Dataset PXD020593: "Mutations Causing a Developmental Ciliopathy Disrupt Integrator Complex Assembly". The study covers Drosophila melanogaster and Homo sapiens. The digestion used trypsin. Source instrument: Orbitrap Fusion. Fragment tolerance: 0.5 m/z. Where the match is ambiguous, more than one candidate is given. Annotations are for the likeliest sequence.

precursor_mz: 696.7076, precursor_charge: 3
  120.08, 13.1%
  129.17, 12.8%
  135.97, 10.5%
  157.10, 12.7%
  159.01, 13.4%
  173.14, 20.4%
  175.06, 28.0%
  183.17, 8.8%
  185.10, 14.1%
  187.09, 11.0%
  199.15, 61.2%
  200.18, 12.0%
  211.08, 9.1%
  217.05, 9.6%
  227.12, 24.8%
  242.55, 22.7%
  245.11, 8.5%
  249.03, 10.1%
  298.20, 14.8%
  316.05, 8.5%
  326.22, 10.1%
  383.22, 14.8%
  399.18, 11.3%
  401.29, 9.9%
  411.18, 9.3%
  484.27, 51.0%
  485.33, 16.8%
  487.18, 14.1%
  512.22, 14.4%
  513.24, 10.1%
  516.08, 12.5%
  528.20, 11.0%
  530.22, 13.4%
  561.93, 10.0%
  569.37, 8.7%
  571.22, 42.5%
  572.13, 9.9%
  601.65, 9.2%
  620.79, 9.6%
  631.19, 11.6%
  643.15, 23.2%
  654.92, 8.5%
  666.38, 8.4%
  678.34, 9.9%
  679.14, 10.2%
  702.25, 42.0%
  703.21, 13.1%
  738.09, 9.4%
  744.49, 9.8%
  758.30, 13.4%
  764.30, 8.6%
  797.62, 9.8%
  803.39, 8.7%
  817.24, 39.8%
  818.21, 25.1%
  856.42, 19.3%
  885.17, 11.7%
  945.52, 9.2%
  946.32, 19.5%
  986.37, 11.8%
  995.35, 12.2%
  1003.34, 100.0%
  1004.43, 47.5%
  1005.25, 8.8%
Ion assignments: 175.06 -> y1+ | 199.15 -> a2+ | 227.12 -> b2+ | 298.20 -> b3+ | 411.18 -> b4+ | 484.27 -> y4+ | 485.33 -> y4+ iso1 | 512.22 -> b5+ | 571.22 -> y5+ | 572.13 -> y5+ iso1 | 643.15 -> b6+ | 702.25 -> y6+ | 703.21 -> y6+ iso1 | 817.24 -> y7+ | 818.21 -> y7+ iso1 | 946.32 -> y8+ | 986.37 -> b9+ | 1003.34 -> y9+ | 1004.43 -> y9+ iso1
What it could be:
- IIAITMLETVGEDMSPLVR, 0.99
Modifications: none
Formula: C91H158N22O29S2
Theoretical neutral mass: 2087.1006 Da
Precursor error: +0.2 ppm
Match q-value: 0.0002
Order not shown by the fragments: L7-T9, P16-V18